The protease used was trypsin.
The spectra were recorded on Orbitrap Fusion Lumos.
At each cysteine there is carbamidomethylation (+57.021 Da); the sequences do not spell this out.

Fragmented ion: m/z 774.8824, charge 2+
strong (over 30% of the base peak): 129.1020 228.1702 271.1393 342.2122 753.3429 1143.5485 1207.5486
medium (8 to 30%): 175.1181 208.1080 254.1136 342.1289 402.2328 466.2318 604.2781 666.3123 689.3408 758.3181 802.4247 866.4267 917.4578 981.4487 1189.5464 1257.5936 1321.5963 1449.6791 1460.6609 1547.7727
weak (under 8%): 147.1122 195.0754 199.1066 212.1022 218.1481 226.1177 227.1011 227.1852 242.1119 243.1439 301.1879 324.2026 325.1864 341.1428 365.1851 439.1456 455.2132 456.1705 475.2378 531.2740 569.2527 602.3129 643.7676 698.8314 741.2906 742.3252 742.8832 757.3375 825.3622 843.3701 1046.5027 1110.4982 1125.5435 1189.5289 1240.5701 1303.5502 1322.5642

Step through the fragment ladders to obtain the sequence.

The precursor at m/z 774.8824, charge 2+, has a neutral mass of 1547.750 Da.

y ladder from the C-terminus, baseline water + proton = 19.018:
y1 147.1122: +128.0944 = K
y2 218.1481: +71.0359 = A
y3 365.1851: +147.0370 = M(+15.99)
y4 466.2318: +101.0467 = T
y6 666.3123: +200.0805 = possibly A + E
y7 753.3429: +87.0306 = S
y8 866.4267: +113.0838 = L/I
y9 981.4487: +115.0220 = D
y10 1110.4982: +129.0495 = E
y11 1207.5486: +97.0504 = P
y12 1321.5963: +114.0477 = N
y13 1449.6791: +128.0828 = K
Gap between the last y ion and the whole peptide (MH+): 99.08 = V

The b series is read from the N-terminus and starts from a proton (1.007):
b2 228.1702: +227.1629 = possibly K + V
b3 342.2122: +114.0420 = N

Putting the steps together: VKNPEDLS{200.0805}TM[+15.9949]AK. This is not a full sequence. L = Leu or Ile.

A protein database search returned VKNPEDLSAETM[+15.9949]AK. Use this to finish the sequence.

The gap of 200.0805 is AE, calculated 200.080.
The whole peptide comes to 1547.750 Da, against 1547.750 measured.

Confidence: near certain
Peaks accounted for:
mz,ion
129.1020,y1-H2O
1143.5485,y11-CH4SO
1207.5486,y11
342.2122,b3
228.1702,b2
753.3429,y7
1257.5936,y12-CH4SO
689.3408,y7-CH4SO
981.4487,y9
1189.5464,y11-H2O
466.2318,y4
666.3123,y6
866.4267,y8
917.4578,y9-CH4SO
802.4247,y8-CH4SO
604.2781,y11++
1321.5963,y12
402.2328,y4-CH4SO
1449.6791,y13
342.1289,internal PED
325.1864,b3-NH3
324.2026,b3-H2O
365.1851,y3
456.1705,internal NPED
531.2740,y5-CH4SO
602.3129,y6-CH4SO
455.2132,internal PEDL
1110.4982,y10
212.1022,internal NP
218.1481,y2
227.1011,internal PE
243.1439,internal KN
1046.5027,y10-CH4SO
199.1066,internal PE-CO
341.1428,internal NPE
742.8832,parent-CH4SO++
147.1122,y1
301.1879,y3-CH4SO